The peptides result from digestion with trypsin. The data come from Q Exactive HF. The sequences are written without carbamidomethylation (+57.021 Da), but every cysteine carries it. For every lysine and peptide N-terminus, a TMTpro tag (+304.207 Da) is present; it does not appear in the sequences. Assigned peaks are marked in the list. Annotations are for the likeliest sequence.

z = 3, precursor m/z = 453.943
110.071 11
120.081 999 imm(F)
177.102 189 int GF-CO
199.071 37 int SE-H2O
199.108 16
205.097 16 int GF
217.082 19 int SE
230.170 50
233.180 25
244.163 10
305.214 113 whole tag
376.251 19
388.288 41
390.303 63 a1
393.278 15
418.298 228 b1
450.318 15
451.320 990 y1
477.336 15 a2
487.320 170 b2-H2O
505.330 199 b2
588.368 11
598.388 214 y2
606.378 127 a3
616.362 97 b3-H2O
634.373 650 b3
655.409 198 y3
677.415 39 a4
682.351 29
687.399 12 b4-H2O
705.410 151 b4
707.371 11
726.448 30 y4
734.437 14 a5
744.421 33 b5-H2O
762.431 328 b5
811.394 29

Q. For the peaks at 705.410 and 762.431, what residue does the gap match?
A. The spacing comes out at 57.021. That corresponds to glycine (G), residue mass 57.021.

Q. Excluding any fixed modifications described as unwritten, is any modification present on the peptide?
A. None.

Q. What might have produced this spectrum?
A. LSEAGFK
How sure: very high, 99%
Other contenders: n/a

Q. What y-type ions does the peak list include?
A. y1, y2, y3 and y4.